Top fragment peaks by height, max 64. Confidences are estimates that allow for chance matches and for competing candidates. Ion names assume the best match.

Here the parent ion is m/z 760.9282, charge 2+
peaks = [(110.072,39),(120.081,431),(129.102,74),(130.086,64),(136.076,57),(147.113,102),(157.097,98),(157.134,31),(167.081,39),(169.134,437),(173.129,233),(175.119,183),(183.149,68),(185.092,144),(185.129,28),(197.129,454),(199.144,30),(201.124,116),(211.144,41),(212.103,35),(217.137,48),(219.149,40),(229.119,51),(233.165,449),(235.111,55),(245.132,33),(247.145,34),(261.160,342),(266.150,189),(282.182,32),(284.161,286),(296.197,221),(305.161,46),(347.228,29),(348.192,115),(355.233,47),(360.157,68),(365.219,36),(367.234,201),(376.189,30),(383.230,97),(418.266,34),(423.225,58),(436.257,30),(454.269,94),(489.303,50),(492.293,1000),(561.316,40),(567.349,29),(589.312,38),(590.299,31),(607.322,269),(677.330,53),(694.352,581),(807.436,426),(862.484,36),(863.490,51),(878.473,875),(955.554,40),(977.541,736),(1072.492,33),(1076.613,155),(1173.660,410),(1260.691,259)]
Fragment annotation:
175.119  y1 +R
492.293  y4 +GLF
607.322  y5 +N(+0.98)
694.352  y6 +S
807.436  y7 +I
878.473  y8 +A
977.541  y9 +V
1076.613  y10 +V
1173.660  y11 +P
1260.691  y12 +S
261.160  b2 +LF
348.192  b3 +S
305.161  y2-17
590.299  y5-17
677.330  y6-17
233.165  a2
157.097  int(SP-28)
157.134  int(AI-28)
167.081  int(SP-18)
169.134  int(PV-28)
173.129  int(IS-28)
185.092  int(SP)
185.129  int(AI)
197.129  int(PV)
199.144  int(VV)
201.124  int(IS)
266.150  int(SPV-18)
284.161  int(SPV)
296.197  int(PVV)
367.234  int(PVVA)
383.230  int(SPVV)
567.349  int(PVVAIS)
120.081  imm F
Peptide call: LFSPVVAISN(+0.98)GLFR
Confidence in the match: 0.98
Modifications: deamidation on N10; Formula: C72H113N17O19; Error: +1.3 ppm; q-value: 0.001; Order not shown by the fragments: L1-F2, G11-F13

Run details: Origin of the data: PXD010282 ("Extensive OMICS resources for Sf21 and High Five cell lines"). The study covers Spodoptera frugiperda and Trichoplusia ni. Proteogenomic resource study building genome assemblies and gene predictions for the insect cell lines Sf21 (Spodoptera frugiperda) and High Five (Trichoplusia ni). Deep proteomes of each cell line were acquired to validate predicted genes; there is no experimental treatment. Sample conditions: strain: Sf21; material: cells; extract: tryptic peptides, high pH reversed-phase prefractionated; method: MaxQuant Andromeda peak list, HCD FTMS. Protease: trypsin. Peaks come from MaxQuant's processed lists, in which most multiply charged fragments are given as 1+.